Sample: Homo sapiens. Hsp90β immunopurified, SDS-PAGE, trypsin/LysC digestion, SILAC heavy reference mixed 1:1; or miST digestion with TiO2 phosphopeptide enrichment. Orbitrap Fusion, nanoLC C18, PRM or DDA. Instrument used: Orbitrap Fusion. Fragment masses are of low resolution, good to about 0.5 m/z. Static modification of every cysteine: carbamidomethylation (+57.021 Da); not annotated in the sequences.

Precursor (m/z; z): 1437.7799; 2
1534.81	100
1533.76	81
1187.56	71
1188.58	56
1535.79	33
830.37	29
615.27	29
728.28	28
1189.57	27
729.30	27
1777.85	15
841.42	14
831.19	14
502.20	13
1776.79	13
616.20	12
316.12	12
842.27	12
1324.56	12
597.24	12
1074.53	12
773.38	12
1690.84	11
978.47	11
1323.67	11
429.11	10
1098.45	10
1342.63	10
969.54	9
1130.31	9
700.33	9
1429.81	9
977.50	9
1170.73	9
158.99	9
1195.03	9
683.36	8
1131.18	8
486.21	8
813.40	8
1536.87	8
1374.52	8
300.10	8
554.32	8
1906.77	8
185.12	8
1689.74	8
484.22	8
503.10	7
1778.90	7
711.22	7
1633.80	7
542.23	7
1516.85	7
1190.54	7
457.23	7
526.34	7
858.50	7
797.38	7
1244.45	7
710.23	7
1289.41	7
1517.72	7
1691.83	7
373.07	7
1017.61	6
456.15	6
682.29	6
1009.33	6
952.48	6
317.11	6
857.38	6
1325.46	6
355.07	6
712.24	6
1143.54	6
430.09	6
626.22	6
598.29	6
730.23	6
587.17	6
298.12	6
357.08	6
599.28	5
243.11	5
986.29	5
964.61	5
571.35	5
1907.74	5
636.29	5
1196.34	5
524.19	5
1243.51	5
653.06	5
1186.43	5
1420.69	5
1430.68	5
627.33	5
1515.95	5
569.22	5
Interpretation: IGEWELIQESGVPLK[Label:13C(6)15N(2)]PLFGPGYTGIR[Label:13C(6)15N(4)] (99%)
Formula: C122[13C]12H206N26[15N]6O37 | Calculated monoisotopic mass: 2873.5446 Da | Intensity explained: 59% | Organism: Homo sapiens | Residues the ladder does not order: I1-E3, S10-V12, P13-L14, P16-L17, P20-Y22
Interpreted peaks: [(185.12, "y1+"), (298.12, "y2+"), (355.07, "y3+"), (456.15, "y4+"), (773.38, "y7+"), (830.37, "y8+"), (977.50, "y9+"), (1187.56, "y11+"), (1323.67, "y12+"), (1533.76, "y14+"), (1017.61, "y19++"), (1074.53, "y20++"), (1195.03, "y22++"), (300.10, "b3+"), (486.21, "b4+"), (615.27, "b5+"), (728.28, "b6+"), (841.42, "b7+"), (969.54, "b8+"), (1098.45, "b9+"), (1515.95, "y14-H2O+"), (1516.85, "y14-NH3+"), (597.24, "b5-H2O+"), (710.23, "b6-H2O+"), (711.22, "b6-NH3+"), (952.48, "b8-NH3+"), (1324.56, "b12-NH3+"), (1420.69, "b13-H2O+"), (1534.81, "b14-NH3+"), (587.17, "a5+"), (700.33, "a6+"), (813.40, "a7+"), (158.99, "imm. W"), (598.29, "b5-H2O+ isotope"), (616.20, "b5+ isotope"), (831.19, "y8+ isotope"), (1188.58, "y11+ isotope"), (1325.46, "b12-NH3+ isotope"), (1517.72, "y14-NH3+ isotope"), (1535.79, "b14-NH3+ isotope")]